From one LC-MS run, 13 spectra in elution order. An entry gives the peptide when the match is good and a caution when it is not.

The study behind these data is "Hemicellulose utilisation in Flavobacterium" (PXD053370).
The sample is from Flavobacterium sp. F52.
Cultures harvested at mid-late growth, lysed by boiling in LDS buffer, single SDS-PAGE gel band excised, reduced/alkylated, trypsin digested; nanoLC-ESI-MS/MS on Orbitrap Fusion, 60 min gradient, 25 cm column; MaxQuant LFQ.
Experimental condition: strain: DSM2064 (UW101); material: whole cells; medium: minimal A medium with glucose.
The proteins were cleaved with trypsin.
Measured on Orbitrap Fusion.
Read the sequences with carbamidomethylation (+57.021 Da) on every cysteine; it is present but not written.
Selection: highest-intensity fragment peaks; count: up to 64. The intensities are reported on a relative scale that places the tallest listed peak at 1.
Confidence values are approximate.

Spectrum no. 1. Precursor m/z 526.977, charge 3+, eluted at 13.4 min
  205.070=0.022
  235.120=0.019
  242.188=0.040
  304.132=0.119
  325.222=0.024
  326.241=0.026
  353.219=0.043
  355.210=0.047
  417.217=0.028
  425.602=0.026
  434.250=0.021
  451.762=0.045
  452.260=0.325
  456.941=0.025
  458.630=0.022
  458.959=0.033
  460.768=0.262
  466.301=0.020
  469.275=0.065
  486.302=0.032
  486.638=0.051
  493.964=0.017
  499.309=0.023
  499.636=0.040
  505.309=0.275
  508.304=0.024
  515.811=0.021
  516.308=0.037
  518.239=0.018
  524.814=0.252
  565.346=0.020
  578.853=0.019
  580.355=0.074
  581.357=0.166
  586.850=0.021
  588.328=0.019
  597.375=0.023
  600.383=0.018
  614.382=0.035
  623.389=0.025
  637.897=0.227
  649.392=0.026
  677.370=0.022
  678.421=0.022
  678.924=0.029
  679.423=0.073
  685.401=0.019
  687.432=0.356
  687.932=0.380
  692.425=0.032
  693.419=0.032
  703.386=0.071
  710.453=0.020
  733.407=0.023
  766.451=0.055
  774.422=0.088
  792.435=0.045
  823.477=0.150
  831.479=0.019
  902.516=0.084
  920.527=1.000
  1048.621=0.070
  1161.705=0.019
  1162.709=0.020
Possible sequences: unassigned
Seems to contain ions of: GM(ox)VIIKPGSVKPHAK [z=3] - b3 304.132, y3 355.210, b4 417.217, y4 452.260, y5 580.355, y6 679.423, y8 823.477, y9 920.527, y10 1048.621, y11 1161.705

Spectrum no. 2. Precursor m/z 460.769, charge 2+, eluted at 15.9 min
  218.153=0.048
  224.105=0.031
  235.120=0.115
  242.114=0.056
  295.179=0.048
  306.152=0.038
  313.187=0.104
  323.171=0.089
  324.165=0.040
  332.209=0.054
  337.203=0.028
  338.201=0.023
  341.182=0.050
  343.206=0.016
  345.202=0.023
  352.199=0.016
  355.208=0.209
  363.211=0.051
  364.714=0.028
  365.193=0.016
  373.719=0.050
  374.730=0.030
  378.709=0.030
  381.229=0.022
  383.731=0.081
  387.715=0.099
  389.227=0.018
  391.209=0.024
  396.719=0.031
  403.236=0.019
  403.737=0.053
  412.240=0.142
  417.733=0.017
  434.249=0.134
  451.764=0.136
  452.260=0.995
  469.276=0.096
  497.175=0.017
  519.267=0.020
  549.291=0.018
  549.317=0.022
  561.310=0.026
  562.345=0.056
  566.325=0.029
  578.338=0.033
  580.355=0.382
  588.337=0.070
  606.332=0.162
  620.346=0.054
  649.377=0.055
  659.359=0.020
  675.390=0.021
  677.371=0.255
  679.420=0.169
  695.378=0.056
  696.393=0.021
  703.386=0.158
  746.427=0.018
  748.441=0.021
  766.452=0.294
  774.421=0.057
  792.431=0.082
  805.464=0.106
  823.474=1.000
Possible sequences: no peptide assigned

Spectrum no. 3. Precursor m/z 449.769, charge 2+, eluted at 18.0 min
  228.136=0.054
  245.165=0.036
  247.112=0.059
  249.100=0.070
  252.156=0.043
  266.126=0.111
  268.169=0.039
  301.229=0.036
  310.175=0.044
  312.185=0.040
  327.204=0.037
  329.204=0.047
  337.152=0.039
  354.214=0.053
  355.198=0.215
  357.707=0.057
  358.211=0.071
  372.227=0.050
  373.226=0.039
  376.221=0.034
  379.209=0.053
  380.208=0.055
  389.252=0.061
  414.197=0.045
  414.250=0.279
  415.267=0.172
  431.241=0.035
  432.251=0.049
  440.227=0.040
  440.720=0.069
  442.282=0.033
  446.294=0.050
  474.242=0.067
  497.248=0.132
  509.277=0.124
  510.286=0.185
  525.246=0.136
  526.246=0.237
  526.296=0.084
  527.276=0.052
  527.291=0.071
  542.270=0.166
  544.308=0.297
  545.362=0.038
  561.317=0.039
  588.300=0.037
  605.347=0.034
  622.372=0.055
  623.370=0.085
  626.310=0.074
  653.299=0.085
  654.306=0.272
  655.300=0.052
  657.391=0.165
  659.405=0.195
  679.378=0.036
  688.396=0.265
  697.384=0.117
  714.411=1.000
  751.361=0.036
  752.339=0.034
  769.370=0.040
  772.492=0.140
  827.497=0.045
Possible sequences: {"AIGNPISVK": "45%"}
Fragment matches:
329.204: y6^2+
357.707: y7^2+
414.250: y8^2+
446.294: y4
657.391: y6
697.384: y7-17
714.411: y7
827.497: y8

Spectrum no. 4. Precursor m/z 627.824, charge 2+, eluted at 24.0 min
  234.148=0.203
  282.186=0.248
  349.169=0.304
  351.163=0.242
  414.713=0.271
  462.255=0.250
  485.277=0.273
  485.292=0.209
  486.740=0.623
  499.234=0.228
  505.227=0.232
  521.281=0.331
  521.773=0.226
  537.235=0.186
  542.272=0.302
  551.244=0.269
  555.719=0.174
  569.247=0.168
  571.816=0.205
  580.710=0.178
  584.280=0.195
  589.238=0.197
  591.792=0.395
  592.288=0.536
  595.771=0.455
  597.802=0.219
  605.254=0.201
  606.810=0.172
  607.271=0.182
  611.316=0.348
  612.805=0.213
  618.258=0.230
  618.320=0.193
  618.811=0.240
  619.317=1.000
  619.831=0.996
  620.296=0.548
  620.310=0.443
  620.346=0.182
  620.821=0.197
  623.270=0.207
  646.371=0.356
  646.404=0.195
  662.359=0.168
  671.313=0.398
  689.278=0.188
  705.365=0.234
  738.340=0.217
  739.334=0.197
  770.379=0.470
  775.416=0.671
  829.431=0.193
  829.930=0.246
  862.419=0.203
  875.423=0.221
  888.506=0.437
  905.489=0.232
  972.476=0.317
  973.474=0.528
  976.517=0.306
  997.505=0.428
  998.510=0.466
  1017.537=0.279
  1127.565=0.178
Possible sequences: {"KENLVEYGFR": "70%"}
Fragment matches:
485.277: b4
542.272: y4
618.811: p-18^2+
619.317: p-17^2+
671.313: y5
770.379: y6
997.505: y8
998.510: y8 isotope

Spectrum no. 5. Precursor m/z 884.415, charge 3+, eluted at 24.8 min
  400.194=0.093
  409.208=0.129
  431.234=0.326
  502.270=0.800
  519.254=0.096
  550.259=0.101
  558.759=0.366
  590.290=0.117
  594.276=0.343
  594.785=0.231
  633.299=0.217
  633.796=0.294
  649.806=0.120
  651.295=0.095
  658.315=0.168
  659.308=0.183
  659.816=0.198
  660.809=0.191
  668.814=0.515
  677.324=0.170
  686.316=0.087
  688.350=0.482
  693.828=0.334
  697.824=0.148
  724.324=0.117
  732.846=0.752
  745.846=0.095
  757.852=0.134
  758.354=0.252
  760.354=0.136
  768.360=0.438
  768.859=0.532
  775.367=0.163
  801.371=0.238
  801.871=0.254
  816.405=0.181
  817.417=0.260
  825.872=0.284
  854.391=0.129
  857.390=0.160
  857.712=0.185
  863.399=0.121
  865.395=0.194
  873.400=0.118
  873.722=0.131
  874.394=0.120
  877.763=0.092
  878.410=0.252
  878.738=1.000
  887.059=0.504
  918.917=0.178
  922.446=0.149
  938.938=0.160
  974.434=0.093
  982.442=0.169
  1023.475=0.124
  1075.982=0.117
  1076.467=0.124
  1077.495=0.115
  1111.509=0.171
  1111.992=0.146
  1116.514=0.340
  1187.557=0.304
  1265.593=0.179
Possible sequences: no peptide assigned
Seems to contain ions of: FKQDAANFQSQAQANGQQWAQQR [z=3] - y3 431.234, y4 502.270, b4 519.254, b5 590.290, y5 688.350, b8 922.446, b11 1265.593

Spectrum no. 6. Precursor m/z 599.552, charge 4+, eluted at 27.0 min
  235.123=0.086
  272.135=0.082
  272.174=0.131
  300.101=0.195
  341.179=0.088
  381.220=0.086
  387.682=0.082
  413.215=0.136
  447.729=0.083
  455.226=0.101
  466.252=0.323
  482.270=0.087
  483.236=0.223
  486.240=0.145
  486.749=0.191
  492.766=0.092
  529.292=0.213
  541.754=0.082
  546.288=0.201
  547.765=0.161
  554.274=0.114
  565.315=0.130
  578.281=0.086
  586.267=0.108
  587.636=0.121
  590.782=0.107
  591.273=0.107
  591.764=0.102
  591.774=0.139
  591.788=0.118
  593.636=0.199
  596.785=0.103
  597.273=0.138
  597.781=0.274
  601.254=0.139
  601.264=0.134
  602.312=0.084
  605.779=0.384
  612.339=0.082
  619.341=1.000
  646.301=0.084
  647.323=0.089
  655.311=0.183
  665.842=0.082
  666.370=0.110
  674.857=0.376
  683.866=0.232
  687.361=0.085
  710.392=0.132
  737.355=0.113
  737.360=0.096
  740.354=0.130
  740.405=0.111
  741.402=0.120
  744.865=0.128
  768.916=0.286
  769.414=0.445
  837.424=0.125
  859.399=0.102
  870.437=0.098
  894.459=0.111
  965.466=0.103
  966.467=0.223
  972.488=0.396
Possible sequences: {"LANRPSAFDLVDSNGGNTVGHPR selected as M+1": "90%"}
Fragment matches:
272.174: y2
447.729: y9^2+
466.252: y4
486.749: b9^2+
565.315: y5
596.785: y12-18^2+
597.273: y12-17^2+
605.779: y12^2+
646.301: y13-18^2+
647.323: y19^3+
655.311: y13^2+
666.370: y6
710.392: b7
737.360: y21^3+
837.424: y8
894.459: y9
972.488: b9

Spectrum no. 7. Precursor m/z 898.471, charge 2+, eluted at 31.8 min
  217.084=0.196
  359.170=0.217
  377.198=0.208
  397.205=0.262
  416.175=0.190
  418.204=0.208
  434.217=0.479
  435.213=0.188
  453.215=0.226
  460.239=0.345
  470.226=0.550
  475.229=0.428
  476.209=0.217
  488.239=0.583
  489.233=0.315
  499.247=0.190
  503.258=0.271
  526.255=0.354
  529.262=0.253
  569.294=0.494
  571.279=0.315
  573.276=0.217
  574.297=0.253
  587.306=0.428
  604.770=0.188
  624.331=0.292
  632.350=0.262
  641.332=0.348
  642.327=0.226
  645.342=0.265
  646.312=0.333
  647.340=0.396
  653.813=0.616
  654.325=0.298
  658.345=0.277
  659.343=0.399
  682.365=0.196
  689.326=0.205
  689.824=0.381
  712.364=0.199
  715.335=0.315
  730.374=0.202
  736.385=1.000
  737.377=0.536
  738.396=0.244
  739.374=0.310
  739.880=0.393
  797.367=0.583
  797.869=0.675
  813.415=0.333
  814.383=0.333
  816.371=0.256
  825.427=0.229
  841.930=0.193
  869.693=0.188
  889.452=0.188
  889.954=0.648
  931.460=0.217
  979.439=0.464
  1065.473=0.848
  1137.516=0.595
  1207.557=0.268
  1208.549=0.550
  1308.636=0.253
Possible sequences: not identified
Seems to contain ions of: SLSEAVAASYGWHGAMR [z=2] - y3 377.198, y4 434.217, b5 488.239, y5 571.279, b6 587.306, b7 658.345, y7 814.383

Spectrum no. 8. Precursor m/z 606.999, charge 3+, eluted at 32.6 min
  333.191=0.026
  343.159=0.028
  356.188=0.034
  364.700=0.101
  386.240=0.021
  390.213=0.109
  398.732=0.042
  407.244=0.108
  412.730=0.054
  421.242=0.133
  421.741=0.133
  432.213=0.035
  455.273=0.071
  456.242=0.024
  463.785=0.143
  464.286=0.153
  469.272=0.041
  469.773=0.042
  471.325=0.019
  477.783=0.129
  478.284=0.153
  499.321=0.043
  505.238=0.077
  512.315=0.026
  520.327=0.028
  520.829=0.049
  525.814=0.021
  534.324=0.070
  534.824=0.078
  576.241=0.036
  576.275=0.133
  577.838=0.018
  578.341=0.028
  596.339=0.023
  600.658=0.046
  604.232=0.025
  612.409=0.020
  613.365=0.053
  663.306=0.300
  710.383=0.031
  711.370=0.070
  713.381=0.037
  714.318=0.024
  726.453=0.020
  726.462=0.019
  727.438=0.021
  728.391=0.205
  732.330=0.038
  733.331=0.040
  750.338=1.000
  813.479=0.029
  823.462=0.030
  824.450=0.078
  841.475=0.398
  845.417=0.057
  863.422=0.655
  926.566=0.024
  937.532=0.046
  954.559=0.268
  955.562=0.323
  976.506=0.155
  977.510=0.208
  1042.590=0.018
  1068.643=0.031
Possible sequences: no reliable match
Seems to contain ions of: KKELNDLLLSSADGWK [z=3] - y2 333.191, b3 386.240, y3 390.213, b4 499.321, y4 505.238, y5 576.275, b5 613.365, y6 663.306, b6 728.391, y7 750.338, b7 841.475, y8 863.422, b8 954.559, y9 976.506

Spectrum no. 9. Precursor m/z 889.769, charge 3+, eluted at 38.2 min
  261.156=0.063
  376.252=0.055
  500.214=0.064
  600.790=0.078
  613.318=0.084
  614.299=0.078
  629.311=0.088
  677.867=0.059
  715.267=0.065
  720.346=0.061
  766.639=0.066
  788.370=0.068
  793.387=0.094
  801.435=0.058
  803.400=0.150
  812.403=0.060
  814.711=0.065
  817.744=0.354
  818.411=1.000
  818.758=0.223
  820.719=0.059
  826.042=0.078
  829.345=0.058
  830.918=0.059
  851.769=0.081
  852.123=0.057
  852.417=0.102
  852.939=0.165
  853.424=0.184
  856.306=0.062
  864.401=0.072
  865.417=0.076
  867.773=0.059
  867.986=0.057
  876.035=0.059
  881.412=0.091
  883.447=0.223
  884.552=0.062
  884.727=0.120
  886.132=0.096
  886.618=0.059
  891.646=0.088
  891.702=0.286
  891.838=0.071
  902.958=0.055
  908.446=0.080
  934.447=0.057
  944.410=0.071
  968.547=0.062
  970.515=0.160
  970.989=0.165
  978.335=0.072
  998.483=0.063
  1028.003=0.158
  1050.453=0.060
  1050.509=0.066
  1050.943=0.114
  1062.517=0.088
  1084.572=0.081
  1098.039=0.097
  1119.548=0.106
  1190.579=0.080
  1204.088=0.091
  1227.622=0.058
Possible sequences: none found

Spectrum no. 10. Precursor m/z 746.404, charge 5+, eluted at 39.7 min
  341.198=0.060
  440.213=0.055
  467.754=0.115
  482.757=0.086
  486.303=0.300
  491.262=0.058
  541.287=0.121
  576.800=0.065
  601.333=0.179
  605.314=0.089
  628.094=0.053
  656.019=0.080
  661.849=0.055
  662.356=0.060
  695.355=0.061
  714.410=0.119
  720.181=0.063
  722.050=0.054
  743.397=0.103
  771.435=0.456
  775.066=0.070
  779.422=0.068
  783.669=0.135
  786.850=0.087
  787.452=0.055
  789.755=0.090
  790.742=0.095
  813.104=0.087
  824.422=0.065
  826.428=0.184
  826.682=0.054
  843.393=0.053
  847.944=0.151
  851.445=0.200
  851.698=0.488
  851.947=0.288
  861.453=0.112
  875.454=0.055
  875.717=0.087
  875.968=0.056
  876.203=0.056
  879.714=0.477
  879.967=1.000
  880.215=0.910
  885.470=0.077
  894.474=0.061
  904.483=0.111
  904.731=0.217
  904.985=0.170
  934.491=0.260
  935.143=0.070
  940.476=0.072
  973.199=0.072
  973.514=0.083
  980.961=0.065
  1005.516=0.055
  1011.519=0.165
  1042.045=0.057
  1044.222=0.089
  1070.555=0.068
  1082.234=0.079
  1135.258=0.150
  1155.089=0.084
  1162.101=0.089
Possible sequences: unknown

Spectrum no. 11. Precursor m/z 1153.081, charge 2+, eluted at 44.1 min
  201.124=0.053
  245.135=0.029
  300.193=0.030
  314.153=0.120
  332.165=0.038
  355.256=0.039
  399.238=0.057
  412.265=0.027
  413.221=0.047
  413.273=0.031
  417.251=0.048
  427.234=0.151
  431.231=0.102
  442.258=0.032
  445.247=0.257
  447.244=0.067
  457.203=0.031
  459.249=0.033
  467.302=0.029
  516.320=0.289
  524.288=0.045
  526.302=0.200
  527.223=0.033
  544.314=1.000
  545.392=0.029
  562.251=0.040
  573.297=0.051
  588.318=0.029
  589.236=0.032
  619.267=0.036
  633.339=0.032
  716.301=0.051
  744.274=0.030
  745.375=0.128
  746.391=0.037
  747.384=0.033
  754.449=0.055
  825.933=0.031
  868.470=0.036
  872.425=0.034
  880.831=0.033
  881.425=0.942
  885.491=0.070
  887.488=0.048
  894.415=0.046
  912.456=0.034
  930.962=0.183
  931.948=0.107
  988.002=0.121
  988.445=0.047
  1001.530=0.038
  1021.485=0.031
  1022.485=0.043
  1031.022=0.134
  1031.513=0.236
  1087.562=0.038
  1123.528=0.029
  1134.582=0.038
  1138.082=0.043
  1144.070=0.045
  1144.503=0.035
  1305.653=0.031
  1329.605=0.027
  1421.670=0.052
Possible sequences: unknown

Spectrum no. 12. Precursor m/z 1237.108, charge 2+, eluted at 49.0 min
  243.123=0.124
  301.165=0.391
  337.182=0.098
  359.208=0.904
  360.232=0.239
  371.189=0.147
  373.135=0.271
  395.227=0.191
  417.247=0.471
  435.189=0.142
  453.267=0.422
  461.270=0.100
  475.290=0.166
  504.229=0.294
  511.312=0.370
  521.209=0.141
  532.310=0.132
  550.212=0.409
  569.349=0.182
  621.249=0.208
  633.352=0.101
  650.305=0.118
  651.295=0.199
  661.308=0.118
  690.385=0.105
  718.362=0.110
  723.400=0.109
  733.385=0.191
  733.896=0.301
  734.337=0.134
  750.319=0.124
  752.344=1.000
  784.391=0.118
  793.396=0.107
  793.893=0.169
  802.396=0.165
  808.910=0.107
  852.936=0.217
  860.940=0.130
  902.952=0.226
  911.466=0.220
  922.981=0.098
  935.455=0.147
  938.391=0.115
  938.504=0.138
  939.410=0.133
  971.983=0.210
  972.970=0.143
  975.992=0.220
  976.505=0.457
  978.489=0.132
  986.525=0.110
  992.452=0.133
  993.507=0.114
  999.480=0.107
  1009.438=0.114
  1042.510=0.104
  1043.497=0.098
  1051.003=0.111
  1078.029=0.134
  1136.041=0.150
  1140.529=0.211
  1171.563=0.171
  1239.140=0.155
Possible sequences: none found
Seems to contain ions of: FVITATGGQTDQISTTVTFDADAI [z=2] - y5 504.229, b5 532.310, y6 651.295, b7 690.385, y7 752.344, b10 976.505

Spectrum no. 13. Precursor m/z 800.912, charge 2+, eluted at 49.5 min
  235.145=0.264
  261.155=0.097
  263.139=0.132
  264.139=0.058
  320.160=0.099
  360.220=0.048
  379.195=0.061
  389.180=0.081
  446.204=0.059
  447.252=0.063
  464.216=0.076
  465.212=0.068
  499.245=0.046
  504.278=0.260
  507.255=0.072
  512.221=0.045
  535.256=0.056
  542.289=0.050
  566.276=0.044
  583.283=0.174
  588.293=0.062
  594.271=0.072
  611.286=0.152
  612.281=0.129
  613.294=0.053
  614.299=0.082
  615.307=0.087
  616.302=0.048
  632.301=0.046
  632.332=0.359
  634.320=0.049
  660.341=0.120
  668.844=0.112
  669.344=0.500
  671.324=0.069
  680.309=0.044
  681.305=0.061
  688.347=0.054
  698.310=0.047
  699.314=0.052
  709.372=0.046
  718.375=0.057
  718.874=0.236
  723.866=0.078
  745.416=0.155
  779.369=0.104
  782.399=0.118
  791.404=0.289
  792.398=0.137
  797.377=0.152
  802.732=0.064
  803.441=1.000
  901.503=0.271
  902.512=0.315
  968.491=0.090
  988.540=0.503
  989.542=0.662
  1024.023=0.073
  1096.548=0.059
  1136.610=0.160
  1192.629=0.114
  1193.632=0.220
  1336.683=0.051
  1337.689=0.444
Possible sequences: not identified
Seems to contain ions of: YVGSGFSVGLQGSVNK [z=2] - y2 261.155, b2 263.139, b3 320.160, b5 464.216, y5 504.278, b6 611.286, y6 632.332, b7 698.310, y7 745.416, b8 797.377, y10 988.540, y12 1192.629, y14 1336.683